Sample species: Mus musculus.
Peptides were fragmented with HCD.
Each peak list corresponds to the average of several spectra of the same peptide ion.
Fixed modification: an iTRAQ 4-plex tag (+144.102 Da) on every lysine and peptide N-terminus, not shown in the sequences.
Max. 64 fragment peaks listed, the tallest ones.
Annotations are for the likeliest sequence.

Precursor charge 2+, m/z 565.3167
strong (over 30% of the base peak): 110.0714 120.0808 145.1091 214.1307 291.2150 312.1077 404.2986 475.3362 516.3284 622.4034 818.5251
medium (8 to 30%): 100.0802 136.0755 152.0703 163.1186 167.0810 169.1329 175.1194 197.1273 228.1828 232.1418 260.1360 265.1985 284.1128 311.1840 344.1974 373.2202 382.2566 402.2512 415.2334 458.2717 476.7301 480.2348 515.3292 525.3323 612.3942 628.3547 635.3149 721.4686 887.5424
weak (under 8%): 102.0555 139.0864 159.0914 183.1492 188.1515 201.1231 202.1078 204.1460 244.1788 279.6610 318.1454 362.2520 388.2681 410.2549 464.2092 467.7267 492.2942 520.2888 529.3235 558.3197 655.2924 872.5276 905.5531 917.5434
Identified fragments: 291.2150 -> y1, 516.3284 -> precursor-H3PO4^2, 312.1077 -> b1, 818.5251 -> y6, 404.2986 -> y2, 622.4034 -> y4, 145.1091 -> whole tag, 120.0808 -> immonium F, 475.3362 -> y3, 284.1128 -> a1, 169.1329 -> internal-PV-CO, 415.2334 -> internal-PVFA, 197.1273 -> internal-PV, 311.1840 -> b2-H3PO4, 480.2348 -> a3, 344.1974 -> internal-PVF, 628.3547 -> b5-H3PO4, 721.4686 -> y5, 410.2549 -> b3-H3PO4, 655.2924 -> b4
ID: S[Phospho]PVFALK
Confidence in the match: 99%
PTMs: phosphorylation on S1 | Chemical formula: C45[13C]6H85N10[15N]2O14P | Matched intensity: 56% | Cleavages seen: 6 of 6 | From protein: Targeting protein for Xklp2 (Tpx2, A2APB8) | Residues: 486-492 | Organism: Mus musculus